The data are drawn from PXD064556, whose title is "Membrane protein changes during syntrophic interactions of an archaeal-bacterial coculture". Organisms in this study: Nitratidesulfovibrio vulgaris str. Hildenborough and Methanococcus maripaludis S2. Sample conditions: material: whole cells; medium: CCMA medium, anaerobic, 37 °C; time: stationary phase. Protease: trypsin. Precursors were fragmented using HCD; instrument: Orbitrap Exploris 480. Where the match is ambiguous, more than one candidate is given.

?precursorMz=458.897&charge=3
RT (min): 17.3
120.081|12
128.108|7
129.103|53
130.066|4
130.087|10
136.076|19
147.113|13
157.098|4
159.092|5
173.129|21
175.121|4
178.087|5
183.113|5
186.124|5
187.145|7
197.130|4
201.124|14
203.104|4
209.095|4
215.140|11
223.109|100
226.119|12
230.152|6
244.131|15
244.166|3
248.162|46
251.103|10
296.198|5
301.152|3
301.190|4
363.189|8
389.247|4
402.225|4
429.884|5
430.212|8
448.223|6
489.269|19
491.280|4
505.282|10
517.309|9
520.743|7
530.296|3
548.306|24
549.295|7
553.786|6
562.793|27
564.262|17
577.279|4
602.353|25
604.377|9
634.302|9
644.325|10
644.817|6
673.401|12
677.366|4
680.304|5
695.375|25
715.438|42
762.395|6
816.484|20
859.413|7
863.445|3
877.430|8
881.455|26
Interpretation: SYDKWFGKDTK, probability 99%
Modified residues: none; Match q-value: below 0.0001; From protein: Amino acid ABC transporter, periplasmic amino acid-binding protein (DVU_2342, Q729K8); Location: 247-257; Taxon: Nitratidesulfovibrio vulgaris; Measured neutral mass: 1373.669 Da; Order not shown by the fragments: none
Fragment ions: 120.08 [imm F]; 129.10 [y1-18]; 130.09 [y1-17]; 136.08 [imm Y]; 147.11 [y1]; 159.09 [imm W]; 186.12 [internal-GK]; 223.11 [a2]; 230.15 [y2-18]; 244.13 [internal-DK]; 248.16 [y2]; 251.10 [b2]; 301.15 [internal-GKD]; 363.19 [y3]; 429.88 [y10^3]; 430.21 [internal-DKW]; 448.22 [internal-FGKD]; 491.28 [y4]; 505.28 [y8^2]; 530.30 [y5-18]; 548.31 [y5]; 553.79 [y9-18^2]; 562.79 [y9^2]; 564.26 [b9^2]; 577.28 [internal-DKWF]; 644.33 [y10^2]; 677.37 [y6-18]; 680.30 [b5]; 695.38 [y6]; 863.45 [y7-18]; 881.46 [y7]
Probably co-isolated: VTLISTGPK/2 at m/z 458.28, with 201.12 [b2]; 244.17 [y2]; 301.19 [y3]; 489.27 [y5]; 602.35 [y6]; 715.44 [y7]; 816.48 [y8]